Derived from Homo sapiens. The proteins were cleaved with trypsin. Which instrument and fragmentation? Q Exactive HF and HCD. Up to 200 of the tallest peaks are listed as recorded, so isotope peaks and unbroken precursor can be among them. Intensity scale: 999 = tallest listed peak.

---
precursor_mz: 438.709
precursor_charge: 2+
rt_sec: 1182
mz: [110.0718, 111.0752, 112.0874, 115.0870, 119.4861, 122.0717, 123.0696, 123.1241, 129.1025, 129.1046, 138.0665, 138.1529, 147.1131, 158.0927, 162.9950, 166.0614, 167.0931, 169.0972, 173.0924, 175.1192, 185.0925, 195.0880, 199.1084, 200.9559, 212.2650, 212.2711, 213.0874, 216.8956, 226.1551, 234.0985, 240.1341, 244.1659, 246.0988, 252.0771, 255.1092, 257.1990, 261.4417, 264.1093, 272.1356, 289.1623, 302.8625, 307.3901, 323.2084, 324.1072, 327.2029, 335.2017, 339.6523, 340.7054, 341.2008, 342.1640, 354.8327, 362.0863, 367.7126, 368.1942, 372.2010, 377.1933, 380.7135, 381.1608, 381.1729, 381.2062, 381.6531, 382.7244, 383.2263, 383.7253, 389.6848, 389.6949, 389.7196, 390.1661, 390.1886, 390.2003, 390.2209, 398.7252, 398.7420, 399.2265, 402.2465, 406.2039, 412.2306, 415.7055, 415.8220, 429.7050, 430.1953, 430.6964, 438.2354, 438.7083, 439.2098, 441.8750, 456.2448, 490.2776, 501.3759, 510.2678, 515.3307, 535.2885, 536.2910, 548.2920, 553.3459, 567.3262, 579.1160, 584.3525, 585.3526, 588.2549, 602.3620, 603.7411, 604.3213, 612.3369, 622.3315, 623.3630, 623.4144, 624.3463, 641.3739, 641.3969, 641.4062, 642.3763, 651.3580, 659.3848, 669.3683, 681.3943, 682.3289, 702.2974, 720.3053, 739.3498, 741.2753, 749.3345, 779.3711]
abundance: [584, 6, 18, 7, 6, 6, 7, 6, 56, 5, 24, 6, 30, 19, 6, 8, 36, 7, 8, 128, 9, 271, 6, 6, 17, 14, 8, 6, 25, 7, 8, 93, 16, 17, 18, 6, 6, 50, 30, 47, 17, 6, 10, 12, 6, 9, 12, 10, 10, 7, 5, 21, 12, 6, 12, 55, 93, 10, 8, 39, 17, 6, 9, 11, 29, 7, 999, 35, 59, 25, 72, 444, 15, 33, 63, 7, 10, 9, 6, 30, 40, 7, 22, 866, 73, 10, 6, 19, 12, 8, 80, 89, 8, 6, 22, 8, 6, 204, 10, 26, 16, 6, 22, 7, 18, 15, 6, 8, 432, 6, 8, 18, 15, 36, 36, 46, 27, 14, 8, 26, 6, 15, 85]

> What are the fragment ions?
389.7196 = parent-H3PO4 2+, 438.7083 = parent 2+, 110.0718 = imm. H, 641.3739 = y6-H3PO4, 195.0880 = b2, 584.3525 = y5-H3PO4, 175.1192 = y1, 515.3307 = y4, 439.2098 = parent 2+ isotope, 402.2465 = y3, 377.1933 = b4-H3PO4, 264.1093 = b3-H3PO4, 289.1623 = y2, 430.1953 = parent-NH3 2+, 167.0931 = a2, 429.7050 = parent-H2O 2+, 272.1356 = y2-NH3, 682.3289 = y5, 739.3498 = y6, 588.2549 = b5, 604.3213 = b6-H3PO4, 362.0863 = b3, 158.0927 = y1-NH3, 490.2776 = b5-H3PO4, 112.0874 = imm. R-NH3, 642.3763 = y6-H3PO4 isotope, 702.2974 = b6, 585.3526 = y5-H3PO4 isotope, 430.6964 = parent-NH3 2+ isotope, 111.0752 = imm. H isotope

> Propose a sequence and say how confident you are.
HGS(ph)ILNR
Confidence: very high